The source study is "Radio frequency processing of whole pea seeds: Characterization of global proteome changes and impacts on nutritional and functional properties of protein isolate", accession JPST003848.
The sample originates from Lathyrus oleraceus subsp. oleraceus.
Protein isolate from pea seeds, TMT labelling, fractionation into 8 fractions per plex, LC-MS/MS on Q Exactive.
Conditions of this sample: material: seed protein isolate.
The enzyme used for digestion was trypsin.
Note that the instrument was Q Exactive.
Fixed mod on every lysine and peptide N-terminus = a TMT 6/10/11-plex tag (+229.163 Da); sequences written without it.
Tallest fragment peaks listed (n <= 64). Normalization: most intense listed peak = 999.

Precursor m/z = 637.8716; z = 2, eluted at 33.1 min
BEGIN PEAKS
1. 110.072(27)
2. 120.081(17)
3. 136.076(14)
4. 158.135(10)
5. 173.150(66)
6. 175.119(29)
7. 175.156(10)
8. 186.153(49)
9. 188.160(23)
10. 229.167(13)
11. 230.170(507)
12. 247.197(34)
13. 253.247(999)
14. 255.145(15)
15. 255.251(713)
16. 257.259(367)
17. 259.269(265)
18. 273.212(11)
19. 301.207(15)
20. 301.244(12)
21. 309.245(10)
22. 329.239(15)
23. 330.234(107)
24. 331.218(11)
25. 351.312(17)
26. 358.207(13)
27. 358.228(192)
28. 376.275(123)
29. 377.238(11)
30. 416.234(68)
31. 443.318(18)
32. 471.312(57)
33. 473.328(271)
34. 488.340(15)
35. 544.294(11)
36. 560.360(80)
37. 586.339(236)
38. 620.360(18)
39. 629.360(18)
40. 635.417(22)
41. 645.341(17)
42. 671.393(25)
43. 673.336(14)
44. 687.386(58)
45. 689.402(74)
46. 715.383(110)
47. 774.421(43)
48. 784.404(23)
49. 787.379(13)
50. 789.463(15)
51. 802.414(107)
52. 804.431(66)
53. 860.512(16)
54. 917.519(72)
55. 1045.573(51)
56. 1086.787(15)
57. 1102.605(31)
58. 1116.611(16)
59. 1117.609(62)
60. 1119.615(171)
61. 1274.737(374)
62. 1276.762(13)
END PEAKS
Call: QLDESPK
Confidence: 0.99
Alternative assignments: none
Modifications: only the fixed ones
Calculated monoisotopic mass: 1273.7284 Da
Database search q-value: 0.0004
Protein match: Eukaryotic translation initiation factor isoform 4G-1 (KIW84_040287, A0A9D4X4U4)
Position in protein: 383-389
Taxon: Pisum sativum
Residues the ladder does not order: none
Fragment annotation: 376.275 (y1), 473.328 (y2), 560.360 (y3), 689.402 (y4), 804.431 (y5), 917.519 (y6), 358.228 (b1), 471.312 (b2), 586.339 (b3), 715.383 (b4), 802.414 (b5), 671.393 (y4-H2O), 784.404 (b5-H2O), 330.234 (a1), 443.318 (a2), 687.386 (a4), 774.421 (a5), 629.360 (precursor-NH3++), 1274.737 (precursor), 230.170 (cleaved tag)
Probable co-eluting peptide: ADAGEGGLK (2+), giving 416.234 (b2), 544.294 (b4), 673.336 (b5), 787.379 (b7), 789.463 (y6)